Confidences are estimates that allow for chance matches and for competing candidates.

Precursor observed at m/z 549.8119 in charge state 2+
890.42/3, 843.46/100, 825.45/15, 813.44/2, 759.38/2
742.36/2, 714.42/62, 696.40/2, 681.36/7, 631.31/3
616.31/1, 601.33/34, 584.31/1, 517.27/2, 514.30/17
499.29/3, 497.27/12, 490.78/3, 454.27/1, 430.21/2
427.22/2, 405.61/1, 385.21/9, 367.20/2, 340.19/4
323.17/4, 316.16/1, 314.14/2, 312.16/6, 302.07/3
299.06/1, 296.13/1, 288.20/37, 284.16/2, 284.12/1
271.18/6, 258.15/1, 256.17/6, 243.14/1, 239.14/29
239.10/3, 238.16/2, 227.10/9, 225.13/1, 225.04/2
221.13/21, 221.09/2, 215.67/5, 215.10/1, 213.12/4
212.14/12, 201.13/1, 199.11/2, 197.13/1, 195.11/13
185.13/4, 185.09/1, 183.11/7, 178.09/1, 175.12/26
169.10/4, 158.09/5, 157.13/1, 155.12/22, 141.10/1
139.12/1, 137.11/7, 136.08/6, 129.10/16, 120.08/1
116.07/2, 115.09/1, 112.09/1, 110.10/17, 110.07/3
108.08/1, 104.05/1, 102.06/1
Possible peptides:
1) [Delta:H(2)C(2)]-TKELTPEVR (55%)
Fragment matches:
y1	175.12
y5	601.33
y6	714.42
y7	843.46
b2	256.17
b3	385.21
y1-NH3	158.09
y5-NH3	584.31
b2-H2O	238.16
b2-NH3	239.14
b3-H2O	367.20
b6-NH3²⁺	340.19
internal TP	199.11
internal EL-H2O	225.13
internal PE	227.10
internal EL	243.14
internal KE	258.15
internal TPEV	427.22
immonium E	102.06
immonium R-NH3	112.09

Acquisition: Protease for the digest: trypsin. For these measurements the instrument was Q Exactive HF.